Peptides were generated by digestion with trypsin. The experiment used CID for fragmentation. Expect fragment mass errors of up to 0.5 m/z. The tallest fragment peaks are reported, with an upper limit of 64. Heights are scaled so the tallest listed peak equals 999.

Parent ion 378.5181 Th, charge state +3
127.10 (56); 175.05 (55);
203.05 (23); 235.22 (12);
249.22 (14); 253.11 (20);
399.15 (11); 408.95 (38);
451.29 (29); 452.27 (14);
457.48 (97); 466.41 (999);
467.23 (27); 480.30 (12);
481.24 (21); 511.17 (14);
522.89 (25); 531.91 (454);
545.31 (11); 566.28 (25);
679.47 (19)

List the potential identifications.
AMDHLDLYR
Confidence in the match: 99%
Other contenders: none

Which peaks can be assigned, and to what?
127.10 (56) none; 175.05 (55) none;
203.05 (23) b2; 235.22 (12) none;
249.22 (14) none; 253.11 (20) none;
399.15 (11) none; 408.95 (38) y6^2+;
451.29 (29) y3; 452.27 (14) none;
457.48 (97) y7-H2O^2+; 466.41 (999) y7^2+;
467.23 (27) none; 480.30 (12) none;
481.24 (21) none; 511.17 (14) none;
522.89 (25) y8-H2O^2+; 531.91 (454) y8^2+;
545.31 (11) none; 566.28 (25) y4;
679.47 (19) none

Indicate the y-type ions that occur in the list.
y3, y4, y6, y7 and y8.

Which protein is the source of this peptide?
tRNA threonylcarbamoyladenosine biosynthesis protein TsaE (B9G79_09415, A0A1Z3N8J9, Bdellovibrio bacteriovorus), residues 78 to 86.

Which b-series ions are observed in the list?
b2.